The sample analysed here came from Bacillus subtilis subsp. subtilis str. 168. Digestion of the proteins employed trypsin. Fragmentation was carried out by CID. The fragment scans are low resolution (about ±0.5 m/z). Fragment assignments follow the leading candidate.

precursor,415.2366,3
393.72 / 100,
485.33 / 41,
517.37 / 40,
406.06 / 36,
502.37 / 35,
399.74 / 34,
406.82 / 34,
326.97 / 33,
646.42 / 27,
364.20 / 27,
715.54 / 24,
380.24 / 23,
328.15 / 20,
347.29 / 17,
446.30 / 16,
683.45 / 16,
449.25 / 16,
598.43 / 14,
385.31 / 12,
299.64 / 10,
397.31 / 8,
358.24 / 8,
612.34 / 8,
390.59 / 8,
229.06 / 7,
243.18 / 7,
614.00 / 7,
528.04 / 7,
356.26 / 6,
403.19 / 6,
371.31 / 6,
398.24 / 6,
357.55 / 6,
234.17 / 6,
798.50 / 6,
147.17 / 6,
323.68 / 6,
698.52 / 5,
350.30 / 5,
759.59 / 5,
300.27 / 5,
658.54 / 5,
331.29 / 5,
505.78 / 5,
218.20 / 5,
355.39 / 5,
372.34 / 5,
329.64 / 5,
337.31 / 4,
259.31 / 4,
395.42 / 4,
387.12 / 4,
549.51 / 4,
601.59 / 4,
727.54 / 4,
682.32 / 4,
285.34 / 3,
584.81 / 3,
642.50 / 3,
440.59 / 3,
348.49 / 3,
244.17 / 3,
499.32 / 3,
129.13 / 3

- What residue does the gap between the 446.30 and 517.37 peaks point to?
  The distance between the peaks is 71.07, which fits the residue mass of alanine (A), 71.04.

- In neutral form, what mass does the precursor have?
  A neutral mass of 1242.688 Da follows from (m/z − 1.00728) × 3.

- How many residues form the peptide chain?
  Number of residues: 11.

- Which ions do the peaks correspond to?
  147.17 y1 | 234.17 y2 | 347.29 y3 | 446.30 y4 | 517.37 y5 | 259.31 y5^2 | 646.42 y6 | 759.59 y7 | 380.24 y7^2 | 285.34 b2 | 356.26 b3 | 485.33 b4 | 598.43 b5 | 299.64 b5^2 | 727.54 b6 | 364.20 b6^2 | 798.50 b7 | 399.74 b7^2 | 449.25 b8^2 | 505.78 b9^2 | 549.51 b10^2

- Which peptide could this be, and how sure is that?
  1. RQAELEAVISK: 99%